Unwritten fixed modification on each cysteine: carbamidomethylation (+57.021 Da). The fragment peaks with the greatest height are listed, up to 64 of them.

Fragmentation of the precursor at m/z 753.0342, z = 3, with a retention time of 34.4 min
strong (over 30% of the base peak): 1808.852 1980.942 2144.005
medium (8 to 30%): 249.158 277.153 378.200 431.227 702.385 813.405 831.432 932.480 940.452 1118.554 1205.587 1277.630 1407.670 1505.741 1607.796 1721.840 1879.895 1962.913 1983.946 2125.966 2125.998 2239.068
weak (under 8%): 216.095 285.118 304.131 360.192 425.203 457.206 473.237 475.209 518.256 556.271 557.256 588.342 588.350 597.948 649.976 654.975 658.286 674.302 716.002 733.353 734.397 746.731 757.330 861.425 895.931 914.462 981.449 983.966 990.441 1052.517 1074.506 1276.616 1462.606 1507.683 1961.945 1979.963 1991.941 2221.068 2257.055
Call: IYTASNTVMASWTENGEVKR (confidence 99%)
Modifications: none
Precursor error: -1.6 ppm
Matched intensity: 70%
Bond coverage: 14 of 19
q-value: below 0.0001
Source protein: DUF4198 domain-containing protein (CCNA_03157, A0A0H3CE32)
Protein positions: 107-126
Protein's organism: Caulobacter vibrioides
Neutral mass: 2256.081 Da
Annotation: int NT (216.095), a2+ (249.158), b2+ (277.153), b3-H2O+ (360.192), b3+ (378.200), b4-H2O+ (431.227), b5-H2O+ (518.256), y5+ (588.350), y6+ (702.385), b7-H2O+ (733.353), y7+ (831.432), y15++ (861.425), y16-H2O++ (895.931), y8-H2O+ (914.462), y8+ (932.480), y17++ (940.452), b10+ (1052.517), y9+ (1118.554), y10+ (1205.587), y11+ (1276.616), y12+ (1407.670), y14+ (1607.796), y15+ (1721.840), y16+ (1808.852), y17+ (1879.895), y18-H2O+ (1962.913), y18+ (1980.942), y19-H2O+ (2125.998), y19+ (2144.005)

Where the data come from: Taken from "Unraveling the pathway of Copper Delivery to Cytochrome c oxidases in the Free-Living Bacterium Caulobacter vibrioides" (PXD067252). This sample is of Caulobacter vibrioides NA1000 origin. Recorded for this sample: strain: NA1000; material: whole cells. The protease used was trypsin. Recorded on timsTOF Pro.